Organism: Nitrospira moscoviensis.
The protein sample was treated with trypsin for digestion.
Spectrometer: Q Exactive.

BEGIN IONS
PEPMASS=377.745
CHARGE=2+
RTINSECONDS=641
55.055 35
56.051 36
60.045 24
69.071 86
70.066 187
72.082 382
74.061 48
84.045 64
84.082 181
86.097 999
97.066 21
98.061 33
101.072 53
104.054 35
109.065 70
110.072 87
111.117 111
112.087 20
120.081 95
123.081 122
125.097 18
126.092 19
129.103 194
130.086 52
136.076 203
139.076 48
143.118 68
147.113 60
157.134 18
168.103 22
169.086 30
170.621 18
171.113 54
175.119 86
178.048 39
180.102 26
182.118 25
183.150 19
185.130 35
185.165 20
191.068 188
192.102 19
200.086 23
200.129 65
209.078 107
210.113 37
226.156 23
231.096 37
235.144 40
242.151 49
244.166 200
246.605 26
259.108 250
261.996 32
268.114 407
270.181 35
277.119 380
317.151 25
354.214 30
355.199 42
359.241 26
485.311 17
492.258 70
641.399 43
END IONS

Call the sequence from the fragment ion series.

Precursor: m/z 377.745; charge: 2+; neutral mass: 753.475 Da.

y-ion ladder, read starting at the C-terminus, from H2O plus a proton (19.018):
y1 147.113: +128.095 = K
y2 244.166: +97.053 = P
y4 485.311: +241.145 = perhaps L/I + Q (order unknown)
y(n) 641.399: +156.088 = perhaps R, or G + V (order unknown)
Interval from the last y ion to the full peptide (MH+): 113.08 = L/I

Stepping through the b ions from the N-terminus, beginning from a proton (1.007):
b2 171.113: +170.106 = perhaps A + V, or G + L/I (order unknown)
b3 270.181: +99.068 = V

Across the two ladders, b 171.113 to the complement of y 641.399: 57.02 = G

Result: LGV{241.145}PK, incomplete where a mass is shown. Leu and Ile weigh the same, so both are written L.

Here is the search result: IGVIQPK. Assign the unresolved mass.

241.145 Da is IQ, whose residues add up to 241.143.
Its calculated mass is 753.475 Da, and the precursor gives 753.475.

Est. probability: 0.98
Labelled peaks: 86.10 = imm(L/I), 72.08 = imm(V), 244.17 = y2, 129.10 = y1-H2O, 70.07 = imm(P), 84.08 = imm(K-NH3), 143.12 = a2, 84.05 = imm(Q-NH3), 147.11 = y1, 171.11 = b2, 101.07 = imm(Q), 130.09 = y1-NH3, 641.40 = y6, 355.20 = y3-NH3, 270.18 = b3, 354.21 = y3-H2O, 226.16 = y2-H2O, 485.31 = y4